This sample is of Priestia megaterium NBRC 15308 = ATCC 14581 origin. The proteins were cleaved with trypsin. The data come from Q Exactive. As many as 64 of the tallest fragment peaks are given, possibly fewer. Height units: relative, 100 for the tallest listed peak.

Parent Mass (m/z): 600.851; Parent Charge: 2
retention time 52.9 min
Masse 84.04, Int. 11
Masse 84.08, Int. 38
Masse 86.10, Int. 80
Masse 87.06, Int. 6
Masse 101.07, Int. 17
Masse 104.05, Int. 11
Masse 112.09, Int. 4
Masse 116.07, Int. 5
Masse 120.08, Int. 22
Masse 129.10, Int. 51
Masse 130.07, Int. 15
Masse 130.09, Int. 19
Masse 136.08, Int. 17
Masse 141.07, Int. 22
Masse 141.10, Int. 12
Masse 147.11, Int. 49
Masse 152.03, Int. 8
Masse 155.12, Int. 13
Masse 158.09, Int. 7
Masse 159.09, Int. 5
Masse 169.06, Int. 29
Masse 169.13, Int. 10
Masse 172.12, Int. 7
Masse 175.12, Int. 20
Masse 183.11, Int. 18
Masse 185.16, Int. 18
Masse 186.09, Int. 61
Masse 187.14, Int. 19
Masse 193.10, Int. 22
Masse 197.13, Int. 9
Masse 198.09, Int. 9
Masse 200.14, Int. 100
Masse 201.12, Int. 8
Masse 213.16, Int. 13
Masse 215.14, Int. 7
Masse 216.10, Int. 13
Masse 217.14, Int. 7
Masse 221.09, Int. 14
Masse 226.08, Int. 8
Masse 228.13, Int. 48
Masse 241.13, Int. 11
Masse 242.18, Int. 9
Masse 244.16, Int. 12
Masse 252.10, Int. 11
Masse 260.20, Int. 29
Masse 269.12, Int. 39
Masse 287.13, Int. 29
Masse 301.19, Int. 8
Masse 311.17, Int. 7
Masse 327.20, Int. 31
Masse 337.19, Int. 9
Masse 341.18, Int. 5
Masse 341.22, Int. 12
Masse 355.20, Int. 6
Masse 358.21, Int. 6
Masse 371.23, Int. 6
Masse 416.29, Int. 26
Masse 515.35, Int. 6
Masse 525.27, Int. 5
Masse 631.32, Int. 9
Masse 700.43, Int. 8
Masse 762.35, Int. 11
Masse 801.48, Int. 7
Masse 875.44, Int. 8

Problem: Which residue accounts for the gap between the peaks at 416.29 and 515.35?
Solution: The step is 99.06; valine (V) has residue mass 99.07 and matches it.

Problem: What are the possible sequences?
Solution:
1. ANTLTNAVGVLK, 0.99

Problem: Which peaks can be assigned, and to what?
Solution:
- 84.08: Imm-K-NH3
- 86.10: Imm-L/I
- 87.06: Imm-N
- 129.10: y1-H2O
- 130.09: y1-NH3
- 147.11: y1
- 158.09: a2
- 169.06: b2-NH3
- 186.09: b2
- 242.18: y2-H2O
- 260.20: y2
- 269.12: b3-H2O
- 287.13: b3
- 416.29: y4
- 515.35: y5
- 700.43: y7
- 801.48: y8
Probable second peptide in the scan: NIVIMGVANDR [z=2] - y1 175.12, b2 228.13, b3 327.20, y6 631.32, y7 762.35, y8 875.44